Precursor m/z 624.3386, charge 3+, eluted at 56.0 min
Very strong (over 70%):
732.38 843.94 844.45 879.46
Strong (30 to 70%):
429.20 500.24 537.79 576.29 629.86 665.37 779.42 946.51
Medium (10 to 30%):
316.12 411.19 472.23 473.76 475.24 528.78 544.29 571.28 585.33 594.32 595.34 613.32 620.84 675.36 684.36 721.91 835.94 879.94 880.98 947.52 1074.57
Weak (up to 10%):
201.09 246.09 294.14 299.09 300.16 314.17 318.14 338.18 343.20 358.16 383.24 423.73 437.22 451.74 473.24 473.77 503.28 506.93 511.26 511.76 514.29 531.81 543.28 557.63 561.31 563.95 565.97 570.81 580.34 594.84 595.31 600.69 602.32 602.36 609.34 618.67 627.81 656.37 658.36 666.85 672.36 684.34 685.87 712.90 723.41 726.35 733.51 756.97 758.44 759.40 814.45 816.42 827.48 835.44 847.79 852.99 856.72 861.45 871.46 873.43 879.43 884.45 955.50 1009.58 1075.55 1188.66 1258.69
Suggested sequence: IAEDLAALQTLGVTHYR
How sure: 0.99
Also possible: nothing close
Modifications: none
Chemical formula: C83H135N23O26
Theoretical neutral mass: 1869.9949 Da
Explained intensity: 64%
Bond coverage: 14 of 16
Species: Bos taurus
Order not fixed by the main ion series: T10-L11, Y16-R17
Ions assigned: 201.09: internal AE, 314.17: b3, 316.12: internal AED, 338.18: y2, 343.20: internal LQT, 358.16: internal EDL, 411.19: b4-18, 429.20: b4, 473.76: y8^2, 475.24: y3, 528.78: y9-18^2, 537.79: y9^2, 576.29: y4, 585.33: y10-18^2, 594.32: y10^2, 595.31: b6-18, 613.32: b6, 618.67: prec-17^3, 620.84: y11-18^2, 629.86: y11^2, 656.37: y12-18^2, 665.37: y12^2, 675.36: y5, 684.36: b7, 712.90: y13-18^2, 721.91: y13^2, 732.38: y6, 779.42: y14^2, 835.44: y15-17^2, 843.94: y15^2, 844.45: y15^2 M+1, 879.46: y16^2, 946.51: y8, 1074.57: y9, 1258.69: y11

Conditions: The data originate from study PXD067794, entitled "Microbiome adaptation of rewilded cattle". The sample was obtained from Bos taurus. Experimental condition: material: feces; setting: rewilded free-ranging herd, forest and coastal foraging; extract: microbial cell protein, in-gel tryptic digest. Digested with trypsin. Measurements were performed with timsTOF Pro as the instrument.